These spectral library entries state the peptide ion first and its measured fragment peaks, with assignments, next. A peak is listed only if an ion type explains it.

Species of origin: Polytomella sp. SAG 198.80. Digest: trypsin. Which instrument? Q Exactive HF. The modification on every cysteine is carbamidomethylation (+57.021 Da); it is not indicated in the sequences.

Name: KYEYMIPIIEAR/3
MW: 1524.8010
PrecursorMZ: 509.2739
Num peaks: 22
136.075 6 Imm-Y
175.118 6 y1
183.149 7 internal-IP-28
211.144 3 internal-IP
246.155 9 y2
265.118 2 internal-YE-28
292.164 2 b2
293.111 4 internal-YE
349.712 8 y6^2
358.171 2 y3-17
375.197 6 y3
403.196 4 b3-18
421.204 3 b3
424.150 2 internal-EYM
456.178 4 internal-YEY
463.226 2 b7^2
488.281 41 y4
584.268 10 b4
601.365 32 y5
698.417 100 y6
715.309 32 b5
828.389 21 b6
Estimated probability: 99%

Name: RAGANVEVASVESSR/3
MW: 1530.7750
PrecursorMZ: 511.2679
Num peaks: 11
175.119 21 y1
349.183 9 y3
470.248 36 b5
541.319 18 a6
569.315 23 b6
577.289 18 y5
664.331 65 y6
698.358 100 b7
735.364 64 y7
834.432 30 y8
868.464 12 b9
Estimated probability: 99%

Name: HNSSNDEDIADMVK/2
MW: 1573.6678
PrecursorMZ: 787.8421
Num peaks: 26
110.072 8 Imm-H
129.102 3 y1-18
130.086 2 y1-17
147.113 4 y1
235.083 3 b2-17
246.181 5 y2
252.109 15 b2
339.141 3 b3
377.223 5 y3
474.146 2 internal-NDED
492.250 8 y4
506.699 3 b9^2
540.214 2 b5
563.287 10 y5
655.242 11 b6
676.368 8 y6
882.292 11 b8-17
899.311 72 b8
920.433 11 y8
1012.388 13 b9
1035.478 9 y9
1181.429 16 b11-17
1198.456 100 b11
1323.550 52 y12
1329.486 19 b12
1437.609 27 y13
Estimated probability: 99%

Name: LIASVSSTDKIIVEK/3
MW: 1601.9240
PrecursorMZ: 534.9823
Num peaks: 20
129.102 10 y1-18
130.086 4 y1-17
147.113 7 y1
199.181 18 a2
227.176 6 b2
258.144 7 y2-18
276.155 6 y2
375.225 4 y3
488.310 9 y4
516.797 5 y9^2
560.318 29 y10^2
601.393 6 y5
609.852 6 y11^2
653.362 11 y12^2
688.876 16 y13^2
729.484 9 y6
945.550 36 y8
1002.536 22 b10
1032.581 14 y9
1119.627 100 y10
Estimated probability: 99%